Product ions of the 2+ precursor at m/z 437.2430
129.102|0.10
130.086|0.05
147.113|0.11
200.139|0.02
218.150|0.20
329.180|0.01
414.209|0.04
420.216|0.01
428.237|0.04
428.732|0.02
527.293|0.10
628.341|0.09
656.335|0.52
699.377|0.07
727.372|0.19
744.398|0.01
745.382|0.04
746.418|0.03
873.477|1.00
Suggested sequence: (+57.02)-RAELEAK (confidence 0.45) or RAE(+57.02)LEAK (confidence 0.20)
Observed mass: 872.471 Da
Peak annotations (best match): 873.477 is parent, 656.335 is b_5, 218.150 is y_2, 727.372 is b_6, 147.113 is y_1, 129.102 is y_1-H2O, 527.293 is b_4, 628.341 is a_5, 699.377 is a_6, 130.086 is y_1-NH3, 414.209 is b_3, 428.237 is parent-H2O²⁺, 200.139 is y_2-H2O, 428.732 is parent-NH3²⁺, 329.180 is y_3-H2O

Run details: Enzyme: trypsin. Instrument = Orbitrap Fusion Lumos. Where isotope peaks gave a fragment's charge, it was converted to its singly charged m/z.